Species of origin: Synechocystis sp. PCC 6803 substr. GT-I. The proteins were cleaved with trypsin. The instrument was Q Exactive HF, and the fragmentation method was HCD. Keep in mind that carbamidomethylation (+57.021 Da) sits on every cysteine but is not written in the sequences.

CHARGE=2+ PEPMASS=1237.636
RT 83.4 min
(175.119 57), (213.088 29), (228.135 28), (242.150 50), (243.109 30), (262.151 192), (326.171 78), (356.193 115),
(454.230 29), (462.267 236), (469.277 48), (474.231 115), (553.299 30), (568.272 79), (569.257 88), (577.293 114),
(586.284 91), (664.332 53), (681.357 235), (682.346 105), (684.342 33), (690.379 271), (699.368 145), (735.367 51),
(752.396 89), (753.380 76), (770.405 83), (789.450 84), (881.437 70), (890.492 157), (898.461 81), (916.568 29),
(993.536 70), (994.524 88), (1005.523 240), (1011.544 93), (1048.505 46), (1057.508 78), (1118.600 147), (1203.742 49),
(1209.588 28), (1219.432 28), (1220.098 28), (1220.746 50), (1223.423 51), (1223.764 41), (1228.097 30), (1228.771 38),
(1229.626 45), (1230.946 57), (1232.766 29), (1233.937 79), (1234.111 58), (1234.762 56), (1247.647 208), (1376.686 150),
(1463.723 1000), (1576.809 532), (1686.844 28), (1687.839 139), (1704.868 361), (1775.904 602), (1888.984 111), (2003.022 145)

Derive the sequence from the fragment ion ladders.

The precursor m/z of 1237.636 at charge 2+ translates to a neutral mass of 2473.257 Da.

Series: y; read from: C-terminus; start: water plus a proton (19.018):
y1 175.119: +156.101 = R
y2 262.151: +87.032 = S
y4 462.267: +200.116 = a gap that may be L/I + S, or T + V (this step gives no order)
y5 577.293: +115.026 = D
y6 690.379: +113.086 = L/I
y7 789.450: +99.071 = V
y8 890.492: +101.042 = T
y9 1005.523: +115.031 = D
y10 1118.600: +113.077 = L/I
y11 1247.647: +129.047 = E
y12 1376.686: +129.039 = E
y13 1463.723: +87.037 = S
y14 1576.809: +113.086 = L/I
y15 1704.868: +128.059 = Q
y16 1775.904: +71.036 = A
y17 1888.984: +113.080 = L/I
y18 2003.022: +114.038 = N
Subtracting the last y ion from MH+: 471.24 = an unresolved gap

From a start of one proton (1.007), the b ions read from the N-terminal end:
b 586.284: +585.277 = an unresolved gap
b 699.368: +113.084 = L/I
b 770.405: +71.037 = A
b 898.461: +128.056 = Q
b 1011.544: +113.083 = L/I

Reading, N- to C-terminus: <471.24>NLAQLSEELDTVLD<200.116>SR (unresolved stretches are given as masses). Mass does not tell L from I, so L stands for either.

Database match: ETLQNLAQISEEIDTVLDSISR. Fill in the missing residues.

471.24 = ETLQ (calculated 471.233)
200.116 = SI (calculated 200.116)
Whole peptide: calculated 2473.255 Da, measured 2473.257.

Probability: 99%
Assignments: 175.12 is y1 | 213.09 is b2-H2O | 228.14 is internal NL | 242.15 is internal LQ | 243.11 is internal QN | 262.15 is y2 | 326.17 is b3-H2O | 356.19 is internal LQN | 454.23 is b4-H2O | 462.27 is y4 | 469.28 is internal LQNL | 568.27 is b5-H2O | 569.26 is b5-NH3 | 577.29 is y5 | 586.28 is b5 | 681.36 is b6-H2O | 682.35 is b6-NH3 | 690.38 is y6 | 699.37 is b6 | 752.40 is b7-H2O | 753.38 is b7-NH3 | 770.41 is b7 | 789.45 is y7 | 881.44 is b8-NH3 | 890.49 is y8 | 898.46 is b8 | 993.54 is b9-H2O | 994.52 is b9-NH3 | 1005.52 is y9 | 1011.54 is b9 | 1118.60 is y10 | 1247.65 is y11 | 1376.69 is y12 | 1463.72 is y13 | 1576.81 is y14 | 1686.84 is y15-H2O | 1687.84 is y15-NH3 | 1704.87 is y15 | 1775.90 is y16 | 1888.98 is y17 | 2003.02 is y18